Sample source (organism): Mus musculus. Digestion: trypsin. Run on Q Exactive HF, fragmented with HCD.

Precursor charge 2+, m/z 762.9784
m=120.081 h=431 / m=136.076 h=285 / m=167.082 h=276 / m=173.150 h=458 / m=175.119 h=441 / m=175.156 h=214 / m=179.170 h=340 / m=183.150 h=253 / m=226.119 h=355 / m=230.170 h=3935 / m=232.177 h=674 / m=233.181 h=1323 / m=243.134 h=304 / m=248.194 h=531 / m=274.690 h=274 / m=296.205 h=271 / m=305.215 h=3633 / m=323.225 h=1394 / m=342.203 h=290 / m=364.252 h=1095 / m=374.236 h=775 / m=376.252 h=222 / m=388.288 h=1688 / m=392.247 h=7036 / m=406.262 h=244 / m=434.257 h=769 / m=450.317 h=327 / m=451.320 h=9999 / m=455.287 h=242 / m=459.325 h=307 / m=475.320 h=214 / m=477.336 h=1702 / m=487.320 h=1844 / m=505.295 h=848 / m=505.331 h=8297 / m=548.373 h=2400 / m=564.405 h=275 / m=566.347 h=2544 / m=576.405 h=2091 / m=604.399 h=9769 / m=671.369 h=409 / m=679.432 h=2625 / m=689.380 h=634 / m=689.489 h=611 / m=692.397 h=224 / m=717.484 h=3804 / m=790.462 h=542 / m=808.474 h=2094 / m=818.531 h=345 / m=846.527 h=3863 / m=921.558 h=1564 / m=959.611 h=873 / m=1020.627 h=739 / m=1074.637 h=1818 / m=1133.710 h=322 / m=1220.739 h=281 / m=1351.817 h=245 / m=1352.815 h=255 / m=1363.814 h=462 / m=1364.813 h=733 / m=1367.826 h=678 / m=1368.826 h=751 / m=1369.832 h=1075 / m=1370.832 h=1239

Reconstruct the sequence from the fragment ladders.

For the precursor at m/z 762.9784 in charge state 2+, the neutral mass is 1523.942 Da.

y series, reading in from the C-terminus, initial value water plus a proton (19.018):
y1 451.320: +432.302 = K(+304.21)
y2 566.347: +115.027 = D
y3 679.432: +113.085 = L/I
y4 808.474: +129.042 = E
y5 921.558: +113.084 = L/I
y6 1020.627: +99.069 = V
y7 1133.710: +113.083 = L/I
From the end of the y ladder to the whole peptide (MH+): 391.24 = S with the terminal +304.21

b-ion series, N-terminus onward, starting at 1.007 (a proton):
b1 392.247: +391.240 = S with the terminal +304.21
b2 505.331: +113.084 = L/I
b3 604.399: +99.068 = V
b4 717.484: +113.085 = L/I
b5 846.527: +129.043 = E
b6 959.611: +113.084 = L/I
b7 1074.637: +115.026 = D
Step from the last b ion to MH+ less water: 432.30 = K(+304.21)

The peptide assignment is [+304.2071]-SLVIELDK[+304.2071], for which the calculated mass is 1523.942 Da. The steps do not tell L from I, so the letters chosen there are not shown by the ladders.

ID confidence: firm, 99%
Assignments: 243.134 (internal IE); 305.215 (tag ion); 342.203 (internal VIE); 364.252 (a1+); 392.247 (b1+); 451.320 (y1+); 455.287 (internal LVIE); 477.336 (a2+); 487.320 (b2-H2O+); 505.331 (b2+); 566.347 (y2+); 576.405 (a3+); 604.399 (b3+); 679.432 (y3+); 689.489 (a4+); 717.484 (b4+); 790.462 (y4-H2O+); 808.474 (y4+); 818.531 (a5+); 846.527 (b5+); 921.558 (y5+); 959.611 (b6+); 1020.627 (y6+); 1074.637 (b7+); 1133.710 (y7+)